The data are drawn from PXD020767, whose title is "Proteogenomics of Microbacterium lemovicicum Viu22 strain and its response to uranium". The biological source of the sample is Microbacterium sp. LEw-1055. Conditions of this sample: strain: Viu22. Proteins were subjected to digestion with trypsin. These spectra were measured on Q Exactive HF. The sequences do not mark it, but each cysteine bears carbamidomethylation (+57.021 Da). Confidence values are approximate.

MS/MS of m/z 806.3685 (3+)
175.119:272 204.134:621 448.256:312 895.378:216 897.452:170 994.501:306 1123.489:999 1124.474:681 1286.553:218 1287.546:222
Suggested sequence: RAGAESCYIDYHPSFGASPFGK
Confidence: 90%
Competing matches: none in contention
Modified residues: only the fixed ones; Calculated monoisotopic mass: 2416.0906 Da; Precursor error: -2.9 ppm; Backbone bonds with an ion: 7 of 21; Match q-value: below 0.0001; Precursor neutral mass: 2416.084 Da; Residues whose order the peaks leave open: R1-Y8, I9-D10, S14-S18, P19-F20, G21-K22
Fragment assignments:
y2	204.13
y4	448.26
b8	895.38
y9	897.45
y10	994.50
b10	1123.49
b11	1286.55
b11+i	1287.55